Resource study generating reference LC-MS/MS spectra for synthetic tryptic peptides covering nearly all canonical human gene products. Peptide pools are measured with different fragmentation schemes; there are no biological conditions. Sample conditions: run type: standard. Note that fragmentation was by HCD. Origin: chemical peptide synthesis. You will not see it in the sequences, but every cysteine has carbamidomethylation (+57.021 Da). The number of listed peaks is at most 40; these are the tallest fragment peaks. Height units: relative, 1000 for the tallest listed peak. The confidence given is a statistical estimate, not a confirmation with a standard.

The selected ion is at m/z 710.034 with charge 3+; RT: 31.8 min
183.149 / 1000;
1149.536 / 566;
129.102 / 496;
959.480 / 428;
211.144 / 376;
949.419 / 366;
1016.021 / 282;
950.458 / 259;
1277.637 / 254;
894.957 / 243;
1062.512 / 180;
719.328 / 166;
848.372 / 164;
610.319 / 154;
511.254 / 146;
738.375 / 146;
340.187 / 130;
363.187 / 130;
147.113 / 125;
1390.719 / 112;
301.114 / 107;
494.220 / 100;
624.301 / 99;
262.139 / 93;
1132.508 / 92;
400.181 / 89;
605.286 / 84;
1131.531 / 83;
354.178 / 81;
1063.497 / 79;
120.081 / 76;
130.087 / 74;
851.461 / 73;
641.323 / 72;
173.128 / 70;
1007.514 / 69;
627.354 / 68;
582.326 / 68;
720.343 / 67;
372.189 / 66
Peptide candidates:
  PLEGNVQLKSLTENNQTDK (0.99)
Modifications: none | Formula: C89H150N26O34 | Backbone bonds with an ion: 16 of 18 | Precursor neutral mass: 2127.080 Da | Order not fixed by the main ion series: G4-N5, N15-Q16
Peak annotations:
m/z 129.102: y1-H2O
m/z 130.087: y1-NH3
m/z 147.113: y1
m/z 183.149: a2
m/z 211.144: b2
m/z 262.139: y2
m/z 301.114: int(EGN)
m/z 340.187: b3
m/z 363.187: y3
m/z 400.181: int(EGNV)
m/z 494.220: b5-NH3
m/z 511.254: b5
m/z 582.326: a6
m/z 605.286: y5
m/z 610.319: b6
m/z 719.328: y6
m/z 738.375: b7
m/z 848.372: y7
m/z 851.461: b8
m/z 894.957: y16^2+
m/z 949.419: y8
m/z 959.480: y17^2+
m/z 1007.514: y18-NH3^2+
m/z 1016.021: y18^2+
m/z 1062.512: y9
m/z 1131.531: y10-H2O
m/z 1132.508: y10-NH3
m/z 1149.536: y10
m/z 1277.637: y11
m/z 1390.719: y12